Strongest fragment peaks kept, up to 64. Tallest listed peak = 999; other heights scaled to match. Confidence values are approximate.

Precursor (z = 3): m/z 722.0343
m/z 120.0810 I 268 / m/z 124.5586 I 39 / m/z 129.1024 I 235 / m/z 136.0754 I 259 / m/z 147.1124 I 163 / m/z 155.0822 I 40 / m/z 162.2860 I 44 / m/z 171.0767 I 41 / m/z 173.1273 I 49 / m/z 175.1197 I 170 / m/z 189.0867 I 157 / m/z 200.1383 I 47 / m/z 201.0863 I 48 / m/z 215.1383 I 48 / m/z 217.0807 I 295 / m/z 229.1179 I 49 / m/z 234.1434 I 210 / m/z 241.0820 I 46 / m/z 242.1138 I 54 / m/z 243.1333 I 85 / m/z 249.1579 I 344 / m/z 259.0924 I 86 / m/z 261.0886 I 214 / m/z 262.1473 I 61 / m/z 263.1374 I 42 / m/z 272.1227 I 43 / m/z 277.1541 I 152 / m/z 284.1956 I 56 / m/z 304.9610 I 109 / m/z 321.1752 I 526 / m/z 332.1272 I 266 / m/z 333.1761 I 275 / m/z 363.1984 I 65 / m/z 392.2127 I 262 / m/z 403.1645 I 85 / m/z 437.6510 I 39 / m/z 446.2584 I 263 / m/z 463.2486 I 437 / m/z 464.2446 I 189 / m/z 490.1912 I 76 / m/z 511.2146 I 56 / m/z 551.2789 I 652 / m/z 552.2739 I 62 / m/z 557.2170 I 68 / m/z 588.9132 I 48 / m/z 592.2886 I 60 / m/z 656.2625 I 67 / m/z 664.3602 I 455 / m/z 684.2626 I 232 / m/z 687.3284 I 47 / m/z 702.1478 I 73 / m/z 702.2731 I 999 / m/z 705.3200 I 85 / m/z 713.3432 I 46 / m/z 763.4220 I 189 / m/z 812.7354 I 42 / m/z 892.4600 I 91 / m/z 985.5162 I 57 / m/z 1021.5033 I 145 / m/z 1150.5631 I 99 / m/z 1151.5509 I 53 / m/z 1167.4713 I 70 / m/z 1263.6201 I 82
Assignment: SEATSALAGLLEEEVLSTTSR
P(correct): 99%
Mods: none
Formula: C90H154N24O37
Calculated mass: 2163.0907 Da
Mass error: -4.4 ppm
Bond coverage: 12 of 20
Protein: WD repeat-containing protein 35 (Wdr35, Q8BND3)
Protein positions: 998-1018
Organism: Mus musculus
Observed mass: 2163.081 Da
Peptide ends: one end was not made by the enzyme
Residues the ladder does not order: S1-E2, A3-L10
Assigned peaks: y1 (175.1197), a2 (189.0867), b2 (217.0807), y2 (262.1473), internal GLL (284.1956), y3 (363.1984), y4 (464.2446), y5 (551.2789), y6 (664.3602), b8-H2O (713.3432), y7 (763.4220), y8 (892.4600), y9 (1021.5033), y10 (1150.5631), y11 (1263.6201)

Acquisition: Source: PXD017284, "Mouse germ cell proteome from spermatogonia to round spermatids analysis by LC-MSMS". Source species: Mus musculus. Recorded for this sample: material: male germ cells; time: round spermatids; fraction: fraction 1. The peptides result from digestion with trypsin. Precursors were fragmented using HCD; instrument: Q Exactive HF.